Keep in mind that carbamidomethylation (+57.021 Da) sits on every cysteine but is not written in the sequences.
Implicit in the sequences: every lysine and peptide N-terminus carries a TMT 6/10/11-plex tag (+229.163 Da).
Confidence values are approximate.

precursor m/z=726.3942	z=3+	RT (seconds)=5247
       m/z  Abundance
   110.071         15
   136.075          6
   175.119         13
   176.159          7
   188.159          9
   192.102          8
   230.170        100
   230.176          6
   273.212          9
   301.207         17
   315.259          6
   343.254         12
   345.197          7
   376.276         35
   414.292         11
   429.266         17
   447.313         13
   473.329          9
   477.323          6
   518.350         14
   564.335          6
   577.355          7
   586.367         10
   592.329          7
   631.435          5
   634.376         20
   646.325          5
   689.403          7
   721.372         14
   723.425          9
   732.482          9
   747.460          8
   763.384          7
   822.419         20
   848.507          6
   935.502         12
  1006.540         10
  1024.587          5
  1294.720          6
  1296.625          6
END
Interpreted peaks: {"175.119": "y1", "586.367": "y5", "723.425": "y6", "343.254": "b1", "414.292": "b2", "577.355": "b3", "634.376": "b4", "747.460": "b5", "848.507": "b6", "315.259": "a1", "110.071": "Imm-H", "136.075": "Imm-Y", "230.170": "tag ion"}
Putative IDs:
* LAYGITPENEHHLVAQR | 99%
Modifications: only the fixed ones; Chemical formula: C94[13C]4H154N27[15N]O28; Theoretical neutral mass: 2176.1592 Da; Bond coverage: 9 of 16; Protein match: Transporter (SLC6A2, A0A8D0NEM0); Location: 588-604; Species: Sus scrofa; Measured neutral mass: 2176.161 Da

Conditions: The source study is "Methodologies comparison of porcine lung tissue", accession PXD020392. Sample: Sus scrofa domesticus. Sample details: material: lung tissue; tmt mix: control and hydrogen sulfide inhalation lung samples; fraction: fraction 4. Proteolysis: trypsin. Instrument = Orbitrap Fusion Lumos; fragmentation = HCD.